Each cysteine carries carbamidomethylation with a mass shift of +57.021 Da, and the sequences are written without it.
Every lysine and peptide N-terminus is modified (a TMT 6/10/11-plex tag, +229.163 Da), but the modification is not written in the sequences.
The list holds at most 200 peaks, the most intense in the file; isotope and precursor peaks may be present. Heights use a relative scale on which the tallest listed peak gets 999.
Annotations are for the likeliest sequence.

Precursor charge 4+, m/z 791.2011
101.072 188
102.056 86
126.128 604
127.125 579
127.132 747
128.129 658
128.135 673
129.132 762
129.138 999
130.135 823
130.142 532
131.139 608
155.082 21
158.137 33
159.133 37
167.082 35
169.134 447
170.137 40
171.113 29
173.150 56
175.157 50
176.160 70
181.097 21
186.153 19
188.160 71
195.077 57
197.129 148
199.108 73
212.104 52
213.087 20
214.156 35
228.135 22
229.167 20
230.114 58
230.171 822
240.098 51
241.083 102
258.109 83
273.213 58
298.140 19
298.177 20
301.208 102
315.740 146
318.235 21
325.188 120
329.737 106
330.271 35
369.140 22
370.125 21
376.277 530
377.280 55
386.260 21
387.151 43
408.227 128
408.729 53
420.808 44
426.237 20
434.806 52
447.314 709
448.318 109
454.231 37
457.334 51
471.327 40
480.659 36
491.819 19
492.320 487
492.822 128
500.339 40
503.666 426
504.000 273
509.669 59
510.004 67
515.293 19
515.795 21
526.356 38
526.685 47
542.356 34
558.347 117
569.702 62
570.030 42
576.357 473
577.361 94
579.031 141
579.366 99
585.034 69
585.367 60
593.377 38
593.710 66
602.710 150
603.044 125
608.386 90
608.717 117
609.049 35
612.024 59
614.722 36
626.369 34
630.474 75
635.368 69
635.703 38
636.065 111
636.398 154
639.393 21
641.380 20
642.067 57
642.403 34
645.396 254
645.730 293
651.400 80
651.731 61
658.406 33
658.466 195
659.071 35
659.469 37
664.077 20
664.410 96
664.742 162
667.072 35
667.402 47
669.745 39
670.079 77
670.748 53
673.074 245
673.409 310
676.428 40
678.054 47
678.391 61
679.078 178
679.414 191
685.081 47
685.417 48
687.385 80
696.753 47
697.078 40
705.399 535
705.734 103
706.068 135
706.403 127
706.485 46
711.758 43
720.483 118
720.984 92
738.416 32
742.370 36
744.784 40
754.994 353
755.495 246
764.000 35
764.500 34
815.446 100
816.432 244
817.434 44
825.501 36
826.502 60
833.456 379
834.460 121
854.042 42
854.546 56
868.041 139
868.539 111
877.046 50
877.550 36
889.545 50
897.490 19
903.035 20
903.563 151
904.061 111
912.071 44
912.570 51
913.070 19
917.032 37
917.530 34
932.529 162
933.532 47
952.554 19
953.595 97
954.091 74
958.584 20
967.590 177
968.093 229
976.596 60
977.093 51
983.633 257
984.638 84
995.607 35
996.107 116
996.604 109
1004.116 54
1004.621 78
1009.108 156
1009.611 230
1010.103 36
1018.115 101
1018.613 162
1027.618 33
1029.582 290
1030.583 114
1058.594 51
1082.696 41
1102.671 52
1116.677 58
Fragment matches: Imm-Q 101.072, Imm-E 102.056, reporter 126.128, reporter 127.125, reporter 127.132, reporter 128.129, reporter 128.135, reporter 129.132, reporter 129.138, reporter 130.135, reporter 130.142, reporter 131.139, internal PV-CO 169.134, internal PV-CO M+1 170.137, internal TP-CO 171.113, internal TP-H2O 181.097, internal PV 197.129, internal TP 199.108, internal QT-H2O 212.104, internal VQ 228.135, internal QT 230.114, tag ion 230.171, internal QE-H2O 240.098, internal QE 258.109, a_1 273.213, internal PEA 298.140, internal TPV 298.177, b_1 301.208, internal PVQ 325.188, b_2²⁺ 329.737, internal QEE-H2O 369.140, y_1 376.277, y_1 M+1 377.280, internal QEE 387.151, y_5-H2O²⁺ 408.227, y_5-H2O²⁺ M+1 408.729, internal QTPV 426.237, b_4²⁺ 434.806, y_2 447.314, y_2 M+1 448.318, internal PVQE 454.231, internal VK 457.334, b_7³⁺ 480.659, b_5²⁺ 492.320, b_5²⁺ M+1 492.822, y_7²⁺ 515.293, y_7²⁺ M+1 515.795, y_3-H2O 558.347, y_3 576.357, y_3 M+1 577.361, a_2 630.474, b_11³⁺ 635.368, b_11³⁺ M+1 635.703, b_2 658.466, b_2 M+1 659.469, b_12³⁺ 678.054, b_12³⁺ M+1 678.391, y_4-H2O 687.385, y_4 705.399, y_4 M+1 706.403, b_7²⁺ 720.483, b_7²⁺ M+1 720.984, b_8-H3PO4²⁺ 754.994, b_8-H3PO4²⁺ M+1 755.495, y_5-H2O 815.446, y_5-NH3 816.432, y_5-NH3 M+1 817.434, y_5 833.456, y_5 M+1 834.460, b_10-H3PO4²⁺ 868.041, b_10-H3PO4²⁺ M+1 868.539, b_11-H3PO4²⁺ 903.563, b_11-H3PO4²⁺ M+1 904.061, b_10²⁺ 917.032, b_10²⁺ M+1 917.530, y_6 932.529, y_6 M+1 933.532, b_11²⁺ 952.554, b_12-H3PO4²⁺ 967.590, b_12-H3PO4²⁺ M+1 968.093, b_5 983.633, b_5 M+1 984.638, b_13-H3PO4²⁺ 1018.115, b_13-H3PO4²⁺ M+1 1018.613, y_7 1029.582, y_7 M+1 1030.583, b_13-NH3²⁺ 1058.594, b_6 1082.696
Interpretation: AKPLDVKS(+79.97)PEAQTPVQEEAK (0.99)
Elemental formula: C126[13C]16H238N29[15N]4O44P | Precursor error: +6.2 ppm | Protein's organism: Mus musculus | Observed mass: 3160.775 Da

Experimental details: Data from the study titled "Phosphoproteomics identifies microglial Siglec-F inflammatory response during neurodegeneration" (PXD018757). The biological material was derived from Mus musculus. Peptides were generated by digestion with trypsin. MS/MS fragmentation: HCD.